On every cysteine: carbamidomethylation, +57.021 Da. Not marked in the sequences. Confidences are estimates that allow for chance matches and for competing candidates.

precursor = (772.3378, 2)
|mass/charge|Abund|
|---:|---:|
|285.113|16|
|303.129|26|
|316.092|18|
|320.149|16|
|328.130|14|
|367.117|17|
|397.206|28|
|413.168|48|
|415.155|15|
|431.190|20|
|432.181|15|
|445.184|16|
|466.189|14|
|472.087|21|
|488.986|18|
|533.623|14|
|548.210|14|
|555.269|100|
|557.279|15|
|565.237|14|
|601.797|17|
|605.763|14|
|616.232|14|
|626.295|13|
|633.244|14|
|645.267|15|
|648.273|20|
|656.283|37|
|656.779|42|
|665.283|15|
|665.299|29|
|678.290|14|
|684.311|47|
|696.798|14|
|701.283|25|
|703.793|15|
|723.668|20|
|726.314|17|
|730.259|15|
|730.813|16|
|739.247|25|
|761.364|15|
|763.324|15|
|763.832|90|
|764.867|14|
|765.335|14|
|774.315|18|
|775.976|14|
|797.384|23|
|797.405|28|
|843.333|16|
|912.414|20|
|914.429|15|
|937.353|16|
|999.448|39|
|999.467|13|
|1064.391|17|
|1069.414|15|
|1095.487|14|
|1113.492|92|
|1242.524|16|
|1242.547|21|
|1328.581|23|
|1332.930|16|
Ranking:
1. NTSQNSDLEGTSYK [firm]
Modifications: none
Molecular formula: C62H98N18O28
Monoisotopic mass: 1542.6798 Da
Precursor error: -12.1 ppm
Intensity explained: 47%
Bonds covered: 9 of 13
Stretches of unproven order: N1-T2, G10-T11, S12-K14
Peak identities: y3 (397.206); y5 (555.269); y6 (684.311); y7 (797.405); y8 (912.414); y9 (999.467); y10 (1113.492); y12 (1328.581); b3 (303.129); b4 (431.190); y10-H2O (1095.487); y12-NH3 2+ (656.283); b3-H2O (285.113); b4-H2O (413.168); b7-NH3 (730.259); b8-NH3 (843.333); parent-H2O 2+ (763.324); parent-NH3 2+ (763.832); y12-NH3 2+ 13C (656.779)

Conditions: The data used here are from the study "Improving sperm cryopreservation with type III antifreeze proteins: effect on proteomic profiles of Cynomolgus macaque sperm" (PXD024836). Proteins were subjected to digestion with trypsin. Instrument | timsTOF Pro.